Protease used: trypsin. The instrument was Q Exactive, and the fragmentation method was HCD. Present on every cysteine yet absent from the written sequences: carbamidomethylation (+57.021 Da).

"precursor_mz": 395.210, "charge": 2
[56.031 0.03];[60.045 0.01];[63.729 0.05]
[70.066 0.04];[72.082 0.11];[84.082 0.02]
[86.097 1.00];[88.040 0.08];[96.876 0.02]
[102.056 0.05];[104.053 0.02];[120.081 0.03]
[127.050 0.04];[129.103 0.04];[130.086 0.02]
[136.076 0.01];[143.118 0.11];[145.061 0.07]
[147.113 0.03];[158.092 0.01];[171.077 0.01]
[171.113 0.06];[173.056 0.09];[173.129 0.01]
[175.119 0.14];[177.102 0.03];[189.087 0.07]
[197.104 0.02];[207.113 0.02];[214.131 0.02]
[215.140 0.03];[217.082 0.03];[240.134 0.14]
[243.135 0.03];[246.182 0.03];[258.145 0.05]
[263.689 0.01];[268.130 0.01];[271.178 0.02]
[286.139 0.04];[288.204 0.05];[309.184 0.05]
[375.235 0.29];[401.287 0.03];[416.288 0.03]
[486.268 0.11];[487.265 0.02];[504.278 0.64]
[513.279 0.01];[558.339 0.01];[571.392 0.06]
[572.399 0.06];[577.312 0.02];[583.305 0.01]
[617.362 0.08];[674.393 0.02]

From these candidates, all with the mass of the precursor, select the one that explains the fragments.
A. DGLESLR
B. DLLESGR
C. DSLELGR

A. Matched ions (b and y): 8 for A, 2 for B and 2 for C.

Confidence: 0.99
Peak assignments:
175.119,y1
288.204,y2
375.235,y3
504.278,y4
617.362,y5
309.184,y5^2+
173.056,b2
286.139,b3
158.092,y1-17
271.178,y2-17
486.268,y4-18
268.130,b3-18
88.040,a1
145.061,a2
258.145,a3
143.118,internal GL-28
171.113,internal GL
189.087,internal ES-28
215.140,internal LE-28
217.082,internal ES
243.135,internal LE
60.045,imm(S)
86.097,imm(L/I)
102.056,imm(E)